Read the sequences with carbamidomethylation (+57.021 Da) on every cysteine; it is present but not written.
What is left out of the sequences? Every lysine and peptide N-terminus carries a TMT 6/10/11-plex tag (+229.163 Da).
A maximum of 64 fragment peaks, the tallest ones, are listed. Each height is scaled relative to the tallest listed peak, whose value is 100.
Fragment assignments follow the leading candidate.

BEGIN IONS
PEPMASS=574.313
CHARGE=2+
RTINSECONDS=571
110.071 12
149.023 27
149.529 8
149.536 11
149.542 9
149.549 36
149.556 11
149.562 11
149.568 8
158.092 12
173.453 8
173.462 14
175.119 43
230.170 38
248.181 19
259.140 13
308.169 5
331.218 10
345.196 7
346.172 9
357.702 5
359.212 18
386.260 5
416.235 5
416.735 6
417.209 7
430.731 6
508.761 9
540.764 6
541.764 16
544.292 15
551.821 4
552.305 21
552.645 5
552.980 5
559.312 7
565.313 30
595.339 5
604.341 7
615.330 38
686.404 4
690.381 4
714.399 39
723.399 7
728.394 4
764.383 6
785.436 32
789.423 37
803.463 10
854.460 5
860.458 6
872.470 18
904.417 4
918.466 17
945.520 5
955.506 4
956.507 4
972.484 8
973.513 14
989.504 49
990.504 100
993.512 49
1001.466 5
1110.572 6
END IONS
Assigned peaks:
y1 175.119
y6 604.341
y8 789.423
b1 359.212
b2 416.235
b3 544.292
b4 615.330
b5 714.399
b6 785.436
b7 872.470
b8 973.513
y1-NH3 158.092
y2-NH3 259.140
y3-NH3 346.172
y4-NH3 417.209
y7-H2O²⁺ 357.702
b7-H2O 854.460
b8-H2O 955.506
a1 331.218
a5 686.404
a8 945.520
p-H2O²⁺ 565.313
whole tag 230.170
b8-H2O M+1 956.507
Best candidate: EGQAVASTR
Certainty: strong
Close rivals: n/a
Modifications: only the fixed ones
Chemical formula: C44[13C]4H83N14[15N]O17
Monoisotopic mass: 1146.6196 Da
Intensity explained: 43%
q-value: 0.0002
Source protein: EVI5-like protein (EVI5L, Q96CN4)
Residues whose order the peaks leave open: none

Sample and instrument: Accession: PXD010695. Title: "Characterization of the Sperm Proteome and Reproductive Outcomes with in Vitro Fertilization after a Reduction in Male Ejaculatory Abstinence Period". Organism: Homo sapiens. Sample conditions: material: sperm from semen; clinical group: normal. For digestion, trypsin was used. Run on Orbitrap Fusion, fragmented with HCD.